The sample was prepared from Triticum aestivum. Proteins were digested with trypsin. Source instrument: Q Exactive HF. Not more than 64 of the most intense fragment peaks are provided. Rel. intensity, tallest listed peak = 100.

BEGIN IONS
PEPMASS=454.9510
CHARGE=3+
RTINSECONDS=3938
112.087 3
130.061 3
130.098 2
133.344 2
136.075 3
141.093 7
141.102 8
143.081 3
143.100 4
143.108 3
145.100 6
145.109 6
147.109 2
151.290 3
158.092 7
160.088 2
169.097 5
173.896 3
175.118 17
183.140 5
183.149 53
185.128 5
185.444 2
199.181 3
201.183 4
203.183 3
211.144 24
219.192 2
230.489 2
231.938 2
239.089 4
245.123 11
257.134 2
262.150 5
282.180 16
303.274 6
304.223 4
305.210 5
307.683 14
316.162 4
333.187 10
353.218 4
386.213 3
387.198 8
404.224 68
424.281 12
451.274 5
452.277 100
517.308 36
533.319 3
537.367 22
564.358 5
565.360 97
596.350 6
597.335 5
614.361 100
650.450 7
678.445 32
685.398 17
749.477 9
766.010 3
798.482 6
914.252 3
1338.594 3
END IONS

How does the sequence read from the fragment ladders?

The precursor, m/z 454.9510 with charge state 3+, has neutral mass 1361.831 Da.

y-ion ladder, read starting at the C-terminus, from H2O plus a proton (19.018):
y1 175.118: +156.100 = R
y2 262.150: +87.032 = S
y3 333.187: +71.037 = A
y4 404.224: +71.037 = A
y5 517.308: +113.084 = L/I
y6 614.361: +97.053 = P
y7 685.398: +71.037 = A
y8 798.482: +113.084 = L/I
From the final y ion to the full peptide (MH+): 564.36 = possibly F + L/I, after taking off the terminal +304.21

Reading from the N-terminal end, the b series starts at a proton (1.007):
b1 452.277: +451.270 = F with the terminal +304.21
b2 565.360: +113.083 = L/I
b3 678.445: +113.085 = L/I
b4 749.477: +71.032 = A

With a calculated mass of 1361.834 Da, [iTRAQ8plex]-FLLAPIAASR is the matched peptide. These steps cannot tell L from I.

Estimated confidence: confident, 99%
Peaks accounted for: 175.12 y1, 262.15 y2, 333.19 y3, 404.22 y4, 517.31 y5, 614.36 y6, 307.68 y6^2+, 685.40 y7, 798.48 y8, 452.28 b1, 565.36 b2, 678.45 b3, 749.48 b4, 158.09 y1-NH3, 245.12 y2-NH3, 316.16 y3-NH3, 386.21 y4-H2O, 387.20 y4-NH3, 596.35 y6-H2O, 597.34 y6-NH3, 424.28 a1, 537.37 a2, 650.45 a3, 141.10 int(AP-CO), 143.08 int(AA), 169.10 int(AP), 183.15 int(PI-CO), 185.13 int(LA), 211.14 int(PI), 282.18 int(LAP), 353.22 int(APIA), 112.09 R-NH3 immonium, 305.21 tag ion